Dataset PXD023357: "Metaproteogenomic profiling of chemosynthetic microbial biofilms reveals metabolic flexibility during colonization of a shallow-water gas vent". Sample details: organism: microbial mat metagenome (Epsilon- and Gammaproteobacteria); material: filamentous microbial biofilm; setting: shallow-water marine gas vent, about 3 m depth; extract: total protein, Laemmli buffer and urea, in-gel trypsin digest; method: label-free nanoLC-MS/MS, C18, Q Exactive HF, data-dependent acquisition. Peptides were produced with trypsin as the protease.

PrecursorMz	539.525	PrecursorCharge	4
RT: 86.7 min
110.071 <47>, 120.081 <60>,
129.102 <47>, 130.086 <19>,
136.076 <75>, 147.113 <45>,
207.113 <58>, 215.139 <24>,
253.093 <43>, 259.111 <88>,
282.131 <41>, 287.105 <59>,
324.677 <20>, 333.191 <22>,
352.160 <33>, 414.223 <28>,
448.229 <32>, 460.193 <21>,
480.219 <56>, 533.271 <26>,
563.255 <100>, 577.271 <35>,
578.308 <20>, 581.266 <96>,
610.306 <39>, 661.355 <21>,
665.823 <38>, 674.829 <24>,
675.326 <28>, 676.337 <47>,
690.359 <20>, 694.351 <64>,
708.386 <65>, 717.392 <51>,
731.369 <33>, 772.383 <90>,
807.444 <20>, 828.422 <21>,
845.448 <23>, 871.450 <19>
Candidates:
1. HDVQTIIEGPGHVPMHM[Oxidation]IK - low
2. HDVQTLIEGPGHVPMHM[Oxidation]IK - low
3. HDVQTIIEGPGHVPM[Oxidation]HMIK - very low
Neutral mass: 2154.071 Da
Peak assignments, assuming the first:
110.071 <47> immonium H, 120.081 <60> unknown,
129.102 <47> y1-H2O, 130.086 <19> y1-NH3,
136.076 <75> unknown, 147.113 <45> y1,
207.113 <58> unknown, 215.139 <24> TI internal,
253.093 <43> b2, 259.111 <88> unknown,
282.131 <41> b5-H2O^2, 287.105 <59> unknown,
324.677 <20> unknown, 333.191 <22> unknown,
352.160 <33> b3, 414.223 <28> unknown,
448.229 <32> unknown, 460.193 <21> unknown,
480.219 <56> b4, 533.271 <26> y9^2,
563.255 <100> b5-H2O, 577.271 <35> unknown,
578.308 <20> y11-CH4SO^2, 581.266 <96> b5,
610.306 <39> y11^2, 661.355 <21> unknown,
665.823 <38> y12-H2O^2, 674.829 <24> y12^2,
675.326 <28> y5, 676.337 <47> b6-H2O,
690.359 <20> unknown, 694.351 <64> b6,
708.386 <65> y6-CH4SO, 717.392 <51> unknown,
731.369 <33> y13^2, 772.383 <90> y6,
807.444 <20> unknown, 828.422 <21> unknown,
845.448 <23> unknown, 871.450 <19> y7